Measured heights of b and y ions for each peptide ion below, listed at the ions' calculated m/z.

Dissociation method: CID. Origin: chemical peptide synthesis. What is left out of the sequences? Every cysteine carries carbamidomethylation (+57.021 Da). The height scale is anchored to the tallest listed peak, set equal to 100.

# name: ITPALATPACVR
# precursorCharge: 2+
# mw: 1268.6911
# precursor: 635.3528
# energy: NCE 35
Product m/z	Rel. Int.	ion
215.139	1	b2
274.187	1	y2
312.192	1	b3
352.181	1	y6^2
383.229	2	b4
387.700	1	y7^2
434.218	1	y3
444.242	1	y8^2
496.313	10	b5
505.255	1	y4
528.287	100	y10^2
567.350	12	b6
578.811	2	y11^2
602.308	22	y5
668.398	11	b7
703.356	17	y6
765.451	1	b8
774.393	17	y7
836.488	1	b9
887.477	4	y8
958.514	1	y9
996.518	1	b10
1055.567	4	y10
1095.587	1	b11
1156.614	1	y11
END

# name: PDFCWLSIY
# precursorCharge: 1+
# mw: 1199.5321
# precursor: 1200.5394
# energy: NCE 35
Product m/z	Rel. Int.	ion
360.155	5	b3
382.197	1	y3
495.281	1	y4
520.186	22	b4
681.361	2	y5
706.265	37	b5
819.349	100	b6
841.391	2	y6
906.381	54	b7
988.460	1	y7
1019.466	53	b8
1103.487	1	y8
END

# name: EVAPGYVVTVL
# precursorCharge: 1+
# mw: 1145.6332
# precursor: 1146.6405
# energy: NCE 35
Product m/z	Rel. Int.	ion
397.208	1	b4
431.286	1	y4
454.230	1	b5
530.355	1	y5
617.293	8	b6
693.418	1	y6
716.361	19	b7
815.430	19	b8
847.492	37	y8
916.477	20	b9
918.529	13	y9
1015.546	100	b10
1017.598	1	y10
END